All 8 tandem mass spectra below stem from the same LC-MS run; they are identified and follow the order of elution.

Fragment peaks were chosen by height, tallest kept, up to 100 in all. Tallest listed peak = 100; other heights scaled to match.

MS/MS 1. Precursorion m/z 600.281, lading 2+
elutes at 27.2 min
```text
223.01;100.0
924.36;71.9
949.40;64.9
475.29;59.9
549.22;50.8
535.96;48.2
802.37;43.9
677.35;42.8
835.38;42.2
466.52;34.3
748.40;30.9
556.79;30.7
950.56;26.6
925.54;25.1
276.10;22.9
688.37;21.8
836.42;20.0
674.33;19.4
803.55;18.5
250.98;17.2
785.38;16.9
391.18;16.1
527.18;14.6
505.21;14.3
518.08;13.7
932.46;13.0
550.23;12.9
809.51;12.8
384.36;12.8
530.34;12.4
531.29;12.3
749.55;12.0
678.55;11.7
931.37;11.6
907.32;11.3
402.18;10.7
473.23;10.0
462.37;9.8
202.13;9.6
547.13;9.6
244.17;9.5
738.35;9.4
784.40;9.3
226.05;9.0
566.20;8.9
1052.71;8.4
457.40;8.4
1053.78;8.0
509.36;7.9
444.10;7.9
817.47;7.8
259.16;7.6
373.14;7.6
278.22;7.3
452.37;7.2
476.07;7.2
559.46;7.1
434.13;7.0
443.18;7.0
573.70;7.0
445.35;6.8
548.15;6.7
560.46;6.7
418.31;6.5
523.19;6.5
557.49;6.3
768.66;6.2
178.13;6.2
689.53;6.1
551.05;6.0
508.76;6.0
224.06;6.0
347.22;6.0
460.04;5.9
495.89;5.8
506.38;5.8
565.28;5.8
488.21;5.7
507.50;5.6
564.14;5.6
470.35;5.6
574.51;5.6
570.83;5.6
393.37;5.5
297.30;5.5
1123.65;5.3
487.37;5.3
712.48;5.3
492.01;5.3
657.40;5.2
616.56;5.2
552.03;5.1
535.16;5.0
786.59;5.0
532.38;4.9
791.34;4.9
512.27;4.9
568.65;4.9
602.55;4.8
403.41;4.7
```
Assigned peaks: 223.01 is a2 | 250.98 is b2 | 259.16 is y2-NH3 | 276.10 is y2 | 347.22 is b3-H2O | 373.14 is y3-H2O | 391.18 is y3 | 434.13 is b4-H2O | 444.10 is y4-H2O | 475.29 is y9^2 | 505.21 is b5-H2O | 506.38 is b5-H2O M+1 | 523.19 is b5 | 549.22 is y5 | 550.23 is y5 M+1 | 556.79 is y10^2 | 677.35 is y6 | 738.35 is b7 | 748.40 is y7 | 749.55 is y7 M+1 | 791.34 is b8-H2O | 817.47 is y8-H2O | 835.38 is y8 | 836.42 is y8 M+1 | 907.32 is b9-NH3 | 924.36 is b9 | 925.54 is b9 M+1 | 931.37 is y9-H2O | 949.40 is y9 | 950.56 is y9 M+1
Top hit: SYNSAKSADKE (99%)
Backbone bonds with an ion: 9 of 10

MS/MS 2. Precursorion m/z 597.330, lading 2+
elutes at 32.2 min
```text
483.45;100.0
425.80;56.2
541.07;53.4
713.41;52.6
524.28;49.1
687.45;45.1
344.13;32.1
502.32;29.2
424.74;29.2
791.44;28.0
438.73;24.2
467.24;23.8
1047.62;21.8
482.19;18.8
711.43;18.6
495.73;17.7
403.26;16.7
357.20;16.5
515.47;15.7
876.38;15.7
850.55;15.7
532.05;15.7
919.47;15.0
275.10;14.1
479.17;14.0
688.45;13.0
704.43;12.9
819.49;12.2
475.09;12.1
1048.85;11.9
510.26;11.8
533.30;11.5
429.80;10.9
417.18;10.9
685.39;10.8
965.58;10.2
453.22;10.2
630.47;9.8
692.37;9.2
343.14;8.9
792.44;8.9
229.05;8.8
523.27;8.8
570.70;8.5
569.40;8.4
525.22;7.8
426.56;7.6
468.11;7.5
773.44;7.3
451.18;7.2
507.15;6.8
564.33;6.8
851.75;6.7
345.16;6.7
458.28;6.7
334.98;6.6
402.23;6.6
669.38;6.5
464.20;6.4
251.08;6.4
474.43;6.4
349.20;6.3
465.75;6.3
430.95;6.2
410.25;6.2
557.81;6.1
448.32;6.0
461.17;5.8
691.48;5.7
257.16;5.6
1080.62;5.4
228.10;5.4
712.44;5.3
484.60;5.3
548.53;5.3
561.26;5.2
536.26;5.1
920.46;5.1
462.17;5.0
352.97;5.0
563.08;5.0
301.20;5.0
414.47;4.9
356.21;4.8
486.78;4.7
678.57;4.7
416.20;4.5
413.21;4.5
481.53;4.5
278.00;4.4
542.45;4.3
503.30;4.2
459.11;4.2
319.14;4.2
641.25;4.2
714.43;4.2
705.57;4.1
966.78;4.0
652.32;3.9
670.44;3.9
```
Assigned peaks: 229.05 is b2 | 257.16 is y2-H2O | 275.10 is y2 | 344.13 is b3 | 403.26 is y3 | 425.80 is y7^2 | 479.17 is a4 | 483.45 is y8^2 | 502.32 is y4 | 503.30 is y4 M+1 | 507.15 is b4 | 524.28 is b9^2 | 536.26 is a5 | 541.07 is y9^2 | 564.33 is b5 | 630.47 is y5 | 687.45 is y6 | 688.45 is y6 M+1 | 692.37 is b6 | 773.44 is b7-H2O | 791.44 is b7 | 792.44 is b7 M+1 | 850.55 is y7 | 851.75 is y7 M+1 | 919.47 is b8 | 920.46 is b8 M+1 | 965.58 is y8 | 1047.62 is b9 | 1080.62 is y9
Top hit: IDDYGKVKKQ (99%)
Backbone bonds with an ion: 9 of 9

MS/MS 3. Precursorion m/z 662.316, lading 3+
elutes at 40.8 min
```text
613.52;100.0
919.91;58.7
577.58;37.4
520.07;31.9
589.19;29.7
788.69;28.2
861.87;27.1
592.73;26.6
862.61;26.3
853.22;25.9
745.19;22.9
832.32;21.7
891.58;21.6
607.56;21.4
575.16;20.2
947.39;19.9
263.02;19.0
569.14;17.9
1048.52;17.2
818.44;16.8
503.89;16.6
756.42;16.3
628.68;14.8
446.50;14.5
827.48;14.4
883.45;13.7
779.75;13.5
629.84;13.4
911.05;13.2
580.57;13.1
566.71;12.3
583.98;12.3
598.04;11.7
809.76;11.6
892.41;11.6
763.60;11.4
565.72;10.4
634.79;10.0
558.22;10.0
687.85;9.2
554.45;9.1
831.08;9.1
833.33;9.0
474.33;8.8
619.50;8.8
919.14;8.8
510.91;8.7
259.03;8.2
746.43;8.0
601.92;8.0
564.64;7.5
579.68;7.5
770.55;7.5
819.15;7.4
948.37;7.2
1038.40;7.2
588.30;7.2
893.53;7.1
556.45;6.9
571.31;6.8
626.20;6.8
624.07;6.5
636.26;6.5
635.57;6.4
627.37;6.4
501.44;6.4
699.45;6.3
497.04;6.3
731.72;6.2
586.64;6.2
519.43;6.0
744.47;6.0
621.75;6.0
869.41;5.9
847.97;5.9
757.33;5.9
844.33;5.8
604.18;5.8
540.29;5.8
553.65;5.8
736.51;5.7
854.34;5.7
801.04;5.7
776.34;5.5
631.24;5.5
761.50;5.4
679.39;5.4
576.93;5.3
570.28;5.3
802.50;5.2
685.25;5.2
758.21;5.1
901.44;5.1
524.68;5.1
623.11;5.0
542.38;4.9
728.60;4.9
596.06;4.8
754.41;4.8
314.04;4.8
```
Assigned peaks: 263.02 is y2 | 314.04 is b3-H2O | 474.33 is b8^2 | 520.07 is y9^2 | 566.71 is b10^2 | 575.16 is b15^3 | 577.58 is y10^2 | 588.30 is b5 | 613.52 is b16^3 | 634.79 is y11^2 | 745.19 is b13^2 | 763.60 is y13^2 | 788.69 is b14^2 | 827.48 is y14^2 | 832.32 is b7 | 833.33 is b7 M+1 | 853.22 is y7 | 854.34 is y7 M+1 | 861.87 is b15^2 | 919.91 is b16^2 | 947.39 is b8 | 948.37 is b8 M+1 | 1038.40 is y9
Top hit: TTEKKEDDGKKDLSFDE (99%)
Backbone bonds with an ion: 11 of 16

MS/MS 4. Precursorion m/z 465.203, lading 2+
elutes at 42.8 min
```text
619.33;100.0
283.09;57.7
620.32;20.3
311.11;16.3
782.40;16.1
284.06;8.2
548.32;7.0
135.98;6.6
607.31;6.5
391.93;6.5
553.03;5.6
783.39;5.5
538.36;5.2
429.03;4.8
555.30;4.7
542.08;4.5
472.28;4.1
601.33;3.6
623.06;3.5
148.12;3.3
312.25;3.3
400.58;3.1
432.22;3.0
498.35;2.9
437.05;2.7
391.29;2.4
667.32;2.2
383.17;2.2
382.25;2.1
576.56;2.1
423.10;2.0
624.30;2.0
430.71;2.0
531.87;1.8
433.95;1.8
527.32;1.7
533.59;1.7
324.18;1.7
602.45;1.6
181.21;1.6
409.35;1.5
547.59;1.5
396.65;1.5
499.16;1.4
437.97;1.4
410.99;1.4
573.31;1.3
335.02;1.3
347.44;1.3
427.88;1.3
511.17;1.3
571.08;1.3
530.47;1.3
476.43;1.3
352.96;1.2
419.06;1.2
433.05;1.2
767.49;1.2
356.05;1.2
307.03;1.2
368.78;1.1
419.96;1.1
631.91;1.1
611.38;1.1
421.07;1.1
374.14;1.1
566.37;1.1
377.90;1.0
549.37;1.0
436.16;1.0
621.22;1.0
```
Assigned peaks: 135.98 is Y immonium | 148.12 is y1 | 283.09 is a2 | 311.11 is b2 | 382.25 is b3 | 538.36 is b4 | 548.32 is y4 | 549.37 is y4 M+1 | 601.33 is y5-H2O | 602.45 is y5-H2O M+1 | 619.33 is y5 | 620.32 is y5 M+1 | 667.32 is b5 | 782.40 is y6 or b6
Top hit: FYAREDE (95%)
Backbone bonds with an ion: 5 of 6

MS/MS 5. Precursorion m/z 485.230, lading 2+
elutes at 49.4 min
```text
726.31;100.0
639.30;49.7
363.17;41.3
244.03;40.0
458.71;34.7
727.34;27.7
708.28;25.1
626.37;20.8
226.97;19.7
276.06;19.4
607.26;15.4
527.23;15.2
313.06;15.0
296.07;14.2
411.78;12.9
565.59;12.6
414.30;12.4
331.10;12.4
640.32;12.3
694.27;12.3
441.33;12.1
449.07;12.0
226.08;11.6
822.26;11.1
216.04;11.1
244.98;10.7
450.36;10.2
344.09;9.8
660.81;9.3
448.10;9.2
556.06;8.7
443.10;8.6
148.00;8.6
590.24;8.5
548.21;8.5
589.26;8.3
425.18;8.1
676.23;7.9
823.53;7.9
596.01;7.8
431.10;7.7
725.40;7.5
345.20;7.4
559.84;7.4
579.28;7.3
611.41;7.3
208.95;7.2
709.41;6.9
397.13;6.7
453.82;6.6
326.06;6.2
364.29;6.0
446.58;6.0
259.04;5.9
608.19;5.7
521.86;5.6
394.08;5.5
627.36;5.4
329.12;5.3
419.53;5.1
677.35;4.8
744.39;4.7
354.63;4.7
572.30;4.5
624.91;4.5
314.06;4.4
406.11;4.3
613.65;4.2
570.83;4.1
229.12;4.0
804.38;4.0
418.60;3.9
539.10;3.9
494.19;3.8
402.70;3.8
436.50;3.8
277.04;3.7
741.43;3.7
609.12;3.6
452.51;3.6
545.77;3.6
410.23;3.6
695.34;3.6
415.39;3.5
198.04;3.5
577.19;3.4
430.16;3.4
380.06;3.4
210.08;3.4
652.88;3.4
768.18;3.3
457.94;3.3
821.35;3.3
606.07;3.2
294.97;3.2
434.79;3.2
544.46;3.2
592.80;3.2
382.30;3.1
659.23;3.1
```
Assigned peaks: 148.00 is y1 | 216.04 is a2 | 226.08 is b2-H2O | 226.97 is b2-NH3 | 244.03 is b2 | 276.06 is y2 | 313.06 is b3-H2O | 331.10 is b3 | 363.17 is y3 | 364.29 is y3 M+1 | 411.78 is b7^2 | 494.19 is b4 | 589.26 is b5-H2O | 590.24 is b5-NH3 | 607.26 is b5 | 608.19 is b5 M+1 | 639.30 is y5 | 640.32 is y5 M+1 | 676.23 is b6-H2O | 694.27 is b6 | 695.34 is b6 M+1 | 708.28 is y6-H2O | 726.31 is y6 | 727.34 is y6 M+1 | 804.38 is b7-H2O | 822.26 is b7
Top hit: DQSYLSKE (99%)
Backbone bonds with an ion: 6 of 7

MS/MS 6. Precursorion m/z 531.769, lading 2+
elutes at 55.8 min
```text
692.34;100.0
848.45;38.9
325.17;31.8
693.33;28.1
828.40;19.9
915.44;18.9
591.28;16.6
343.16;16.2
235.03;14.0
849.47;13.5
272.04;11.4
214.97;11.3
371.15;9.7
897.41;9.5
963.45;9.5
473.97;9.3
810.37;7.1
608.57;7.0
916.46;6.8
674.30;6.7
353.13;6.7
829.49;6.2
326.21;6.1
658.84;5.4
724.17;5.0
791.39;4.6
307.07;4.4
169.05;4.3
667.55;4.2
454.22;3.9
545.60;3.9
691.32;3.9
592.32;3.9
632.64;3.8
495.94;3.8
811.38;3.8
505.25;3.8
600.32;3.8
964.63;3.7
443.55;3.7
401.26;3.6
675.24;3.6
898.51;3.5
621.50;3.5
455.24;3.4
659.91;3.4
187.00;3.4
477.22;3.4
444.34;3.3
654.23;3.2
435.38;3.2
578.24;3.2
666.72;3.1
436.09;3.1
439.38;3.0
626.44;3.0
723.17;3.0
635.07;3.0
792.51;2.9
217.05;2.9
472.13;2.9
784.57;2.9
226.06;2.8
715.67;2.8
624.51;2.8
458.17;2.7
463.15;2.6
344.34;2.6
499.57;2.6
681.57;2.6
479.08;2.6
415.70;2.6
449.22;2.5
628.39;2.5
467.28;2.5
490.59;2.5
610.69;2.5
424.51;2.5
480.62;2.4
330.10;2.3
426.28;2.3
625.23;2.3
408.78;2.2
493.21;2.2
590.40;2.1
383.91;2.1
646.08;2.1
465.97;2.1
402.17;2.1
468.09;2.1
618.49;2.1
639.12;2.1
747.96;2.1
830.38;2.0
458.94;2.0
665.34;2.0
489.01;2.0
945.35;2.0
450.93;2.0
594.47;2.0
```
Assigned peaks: 214.97 is b2 | 217.05 is y2-H2O | 235.03 is y2 | 272.04 is b3 | 330.10 is y3-H2O | 343.16 is a4 | 353.13 is b4-H2O | 371.15 is b4 | 454.22 is b5-H2O | 463.15 is y4 | 472.13 is b5 | 591.28 is y5 | 592.32 is y5 M+1 | 600.32 is b6 | 674.30 is y6-H2O | 692.34 is y6 | 693.33 is y6 M+1 | 791.39 is y7 | 792.51 is y7 M+1 | 810.37 is b8-H2O | 828.40 is b8 | 829.49 is b8 M+1 | 848.45 is y8 | 849.47 is y8 M+1 | 897.41 is b9-H2O | 915.44 is b9 | 916.46 is b9 M+1 | 945.35 is y9-H2O | 963.45 is y9 | 964.63 is y9 M+1
Top hit: VDGVTKDLSE (99%)
Backbone bonds with an ion: 8 of 9

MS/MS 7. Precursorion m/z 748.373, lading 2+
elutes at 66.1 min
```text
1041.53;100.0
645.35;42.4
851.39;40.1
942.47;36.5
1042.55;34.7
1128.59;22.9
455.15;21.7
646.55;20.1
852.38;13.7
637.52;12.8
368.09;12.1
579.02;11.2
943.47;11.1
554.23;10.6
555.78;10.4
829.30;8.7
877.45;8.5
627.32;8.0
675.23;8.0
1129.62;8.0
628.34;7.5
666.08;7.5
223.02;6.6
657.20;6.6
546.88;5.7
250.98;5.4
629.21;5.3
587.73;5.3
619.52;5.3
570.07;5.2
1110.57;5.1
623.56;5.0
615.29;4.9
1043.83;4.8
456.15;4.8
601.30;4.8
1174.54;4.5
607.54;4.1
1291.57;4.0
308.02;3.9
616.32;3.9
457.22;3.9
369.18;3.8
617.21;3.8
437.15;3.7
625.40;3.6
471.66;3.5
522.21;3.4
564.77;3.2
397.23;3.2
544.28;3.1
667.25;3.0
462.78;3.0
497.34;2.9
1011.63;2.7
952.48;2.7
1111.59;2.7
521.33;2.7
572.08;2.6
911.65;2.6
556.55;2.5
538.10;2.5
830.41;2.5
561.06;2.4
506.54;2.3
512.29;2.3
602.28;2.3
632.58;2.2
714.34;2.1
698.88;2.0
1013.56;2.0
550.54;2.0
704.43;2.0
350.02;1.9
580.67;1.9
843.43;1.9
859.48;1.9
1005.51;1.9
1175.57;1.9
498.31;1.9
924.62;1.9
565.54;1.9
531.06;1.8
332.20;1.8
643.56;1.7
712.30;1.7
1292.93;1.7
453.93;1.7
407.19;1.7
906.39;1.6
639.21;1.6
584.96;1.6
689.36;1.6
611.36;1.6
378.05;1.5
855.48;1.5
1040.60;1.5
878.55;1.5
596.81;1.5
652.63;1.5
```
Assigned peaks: 368.09 is y3 | 369.18 is y3 M+1 | 437.15 is y4-H2O | 455.15 is y4 | 456.15 is y4 M+1 | 457.22 is b4 | 544.28 is b5 | 554.23 is y5 | 555.78 is b11-H2O^2 | 627.32 is b6-H2O | 637.52 is b12-H2O^2 | 645.35 is b6 | 714.34 is a7 | 829.30 is b8 | 830.41 is b8 M+1 | 851.39 is y8 | 852.38 is y8 M+1 | 942.47 is b9 | 943.47 is b9 M+1 | 952.48 is y9 | 1041.53 is b10 | 1042.55 is b10 M+1 | 1110.57 is b11-H2O | 1128.59 is b11 | 1129.62 is b11 M+1
Top hit: VSNRSTPSLVSYGE (99%)
Backbone bonds with an ion: 7 of 13

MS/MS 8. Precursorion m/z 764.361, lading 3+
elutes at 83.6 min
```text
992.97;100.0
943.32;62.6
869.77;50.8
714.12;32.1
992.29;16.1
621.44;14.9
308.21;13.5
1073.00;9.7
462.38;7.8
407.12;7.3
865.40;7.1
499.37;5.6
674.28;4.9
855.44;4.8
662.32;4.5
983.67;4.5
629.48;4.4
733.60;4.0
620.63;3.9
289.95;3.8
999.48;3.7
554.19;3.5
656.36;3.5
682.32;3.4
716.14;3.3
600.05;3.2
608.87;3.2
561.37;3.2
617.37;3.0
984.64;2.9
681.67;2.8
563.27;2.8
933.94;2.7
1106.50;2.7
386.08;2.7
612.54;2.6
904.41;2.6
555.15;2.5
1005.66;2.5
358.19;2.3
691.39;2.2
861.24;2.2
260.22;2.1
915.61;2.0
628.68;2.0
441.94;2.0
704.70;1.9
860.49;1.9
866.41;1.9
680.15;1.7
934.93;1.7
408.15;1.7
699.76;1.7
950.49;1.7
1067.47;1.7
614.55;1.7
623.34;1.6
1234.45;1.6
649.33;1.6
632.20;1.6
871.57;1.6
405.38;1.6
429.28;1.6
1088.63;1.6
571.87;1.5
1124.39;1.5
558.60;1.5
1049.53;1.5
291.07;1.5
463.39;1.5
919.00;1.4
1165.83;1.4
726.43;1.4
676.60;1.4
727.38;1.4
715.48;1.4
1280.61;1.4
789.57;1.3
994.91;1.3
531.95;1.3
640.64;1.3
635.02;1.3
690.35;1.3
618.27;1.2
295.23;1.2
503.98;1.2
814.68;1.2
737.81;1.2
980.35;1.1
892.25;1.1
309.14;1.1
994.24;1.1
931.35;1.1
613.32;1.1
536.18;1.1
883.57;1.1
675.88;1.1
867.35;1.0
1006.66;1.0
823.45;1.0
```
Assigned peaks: 308.21 is y2 | 358.19 is a4 | 386.08 is b4 | 407.12 is y3 | 408.15 is y3 M+1 | 554.19 is y4 | 563.27 is b10^2 | 714.12 is b13^2 | 865.40 is y7 | 866.41 is y7 M+1 | 869.77 is b16^2 | 933.94 is b17-H2O^2 | 943.32 is b17^2 | 992.97 is b18^2 | 1073.00 is b19^2
Top hit: RGGDINIRDQDGETPLFVC(+57.02)E (99%)
Backbone bonds with an ion: 7 of 19

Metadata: Species: Schizosaccharomyces pombe OY26. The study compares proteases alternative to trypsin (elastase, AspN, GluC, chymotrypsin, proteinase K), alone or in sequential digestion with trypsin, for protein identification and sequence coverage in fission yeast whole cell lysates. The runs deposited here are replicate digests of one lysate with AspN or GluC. Cells lysed in RIPA with protease inhibitors, short in-gel run on 4-12% Bis-Tris gel, reduction/alkylation, in-gel digestion (AspN or GluC, 16 h), C18 StageTip desalting; nanoLC C18 110 min gradient, Orbitrap Elite, top-20 CID in ion trap. The sample: strain: oy26; material: whole cell lysate; extract: in-gel digest with GluC. Peptides were generated by digestion with Glu-C. For these measurements the instrument was LTQ Orbitrap Elite and fragmentation was done by CID. Fragment m/z values are accurate only to about 0.5.